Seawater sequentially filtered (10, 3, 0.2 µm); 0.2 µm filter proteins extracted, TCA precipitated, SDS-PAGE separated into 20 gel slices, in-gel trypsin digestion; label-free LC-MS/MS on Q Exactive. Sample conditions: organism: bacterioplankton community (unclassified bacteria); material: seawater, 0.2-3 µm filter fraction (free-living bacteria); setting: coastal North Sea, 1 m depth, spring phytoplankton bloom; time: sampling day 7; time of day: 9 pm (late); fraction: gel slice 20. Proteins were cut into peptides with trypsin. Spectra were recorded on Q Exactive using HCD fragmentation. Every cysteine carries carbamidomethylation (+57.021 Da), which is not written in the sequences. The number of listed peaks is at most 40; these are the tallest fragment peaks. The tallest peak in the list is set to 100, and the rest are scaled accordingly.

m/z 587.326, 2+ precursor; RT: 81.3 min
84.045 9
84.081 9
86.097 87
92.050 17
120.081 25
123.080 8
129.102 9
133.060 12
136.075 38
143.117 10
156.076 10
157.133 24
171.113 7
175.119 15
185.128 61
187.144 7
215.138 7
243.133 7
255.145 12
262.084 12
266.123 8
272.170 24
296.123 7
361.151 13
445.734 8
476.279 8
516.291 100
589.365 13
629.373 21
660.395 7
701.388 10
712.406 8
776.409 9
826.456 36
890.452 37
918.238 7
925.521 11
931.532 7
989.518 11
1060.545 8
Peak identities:
ion	m/z
y1+	175.119
y2+	272.170
y4+	516.291
y5+	629.373
y6+	776.409
y7+	890.452
y7++	445.734
y8+	989.518
y9+	1060.545
b2+	185.128
y2-NH3+	255.145
y6-CH4SO+	712.406
y7-CH4SO+	826.456
y8-CH4SO+	925.521
a2+	157.133
AV-CO internal	143.117
AV internal	171.113
NM[Oxidation] internal	262.084
VNM[Oxidation] internal	361.151
imm(L/I)	86.097
imm(F)	120.081
Possible identities:
1) LAVNM[Oxidation]IPFPR (confidence 0.99)
PTMs: oxidation on M5; Calculated mass: 1172.6376 Da; Share of listed intensity explained: 73%; Cleavages seen: 8 of 9; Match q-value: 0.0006